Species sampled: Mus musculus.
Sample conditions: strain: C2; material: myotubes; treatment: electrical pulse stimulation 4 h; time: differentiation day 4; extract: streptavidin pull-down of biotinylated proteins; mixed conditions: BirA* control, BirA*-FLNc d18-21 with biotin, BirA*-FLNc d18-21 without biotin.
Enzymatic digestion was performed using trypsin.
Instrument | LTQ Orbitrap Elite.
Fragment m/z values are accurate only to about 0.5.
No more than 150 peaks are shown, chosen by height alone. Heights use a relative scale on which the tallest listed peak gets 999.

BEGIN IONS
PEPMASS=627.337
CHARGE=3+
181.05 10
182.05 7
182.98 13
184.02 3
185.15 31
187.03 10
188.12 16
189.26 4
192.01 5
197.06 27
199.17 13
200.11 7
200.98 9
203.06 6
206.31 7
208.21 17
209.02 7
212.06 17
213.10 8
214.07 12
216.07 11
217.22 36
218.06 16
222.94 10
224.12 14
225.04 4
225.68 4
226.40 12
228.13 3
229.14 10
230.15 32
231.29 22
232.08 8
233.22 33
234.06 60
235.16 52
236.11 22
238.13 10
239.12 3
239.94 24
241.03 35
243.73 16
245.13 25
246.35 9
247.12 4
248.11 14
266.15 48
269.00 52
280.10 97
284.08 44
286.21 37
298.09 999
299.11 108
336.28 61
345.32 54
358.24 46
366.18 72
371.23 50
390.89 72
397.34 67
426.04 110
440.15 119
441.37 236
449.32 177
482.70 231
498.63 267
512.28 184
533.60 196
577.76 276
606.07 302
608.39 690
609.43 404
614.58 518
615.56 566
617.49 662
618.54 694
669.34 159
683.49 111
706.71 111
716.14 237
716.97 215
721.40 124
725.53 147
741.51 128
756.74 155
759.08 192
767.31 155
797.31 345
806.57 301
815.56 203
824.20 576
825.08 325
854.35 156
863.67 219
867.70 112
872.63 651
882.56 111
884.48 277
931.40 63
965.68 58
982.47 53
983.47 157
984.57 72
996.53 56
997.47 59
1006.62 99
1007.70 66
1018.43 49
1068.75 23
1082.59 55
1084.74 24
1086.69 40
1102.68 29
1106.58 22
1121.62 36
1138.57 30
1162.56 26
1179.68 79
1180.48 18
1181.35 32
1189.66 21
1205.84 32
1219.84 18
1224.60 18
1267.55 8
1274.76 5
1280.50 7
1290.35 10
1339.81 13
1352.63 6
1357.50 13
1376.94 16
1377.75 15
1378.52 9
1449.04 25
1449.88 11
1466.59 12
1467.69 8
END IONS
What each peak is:
* 269.00 = y_2
* 606.07 = y_5
* 721.40 = y_6
* 884.48 = y_7
* 983.47 = y_8
* 1082.59 = y_9
* 1179.68 = y_10
* 824.20 = y_14++
* 872.63 = y_15++
* 234.06 = b_2
* 449.32 = b_8++
* 996.53 = b_9
* 498.63 = b_9++
* 756.74 = b_13++
* 806.57 = b_14++
* 217.22 = b_2-NH3
* 683.49 = b_6-H2O
* 440.15 = b_8-H2O++
* 854.35 = b_15-H2O++
* 863.67 = b_15++ or y_15-H2O++
* 984.57 = y_8 13C
* 1180.48 = y_10 13C
Peptide: K[+8.0142]PDSK[+8.0142]EPVVYDTHVNK[+8.0142] (confidence 0.99)
Calculated monoisotopic mass: 1878.9902 Da; Explained intensity: 28%; Bond coverage: 10 of 15; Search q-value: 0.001; Species: Mus musculus; Measured neutral mass: 1878.989 Da; Order not shown by the fragments: D3-E6, T12-H13, N15-K16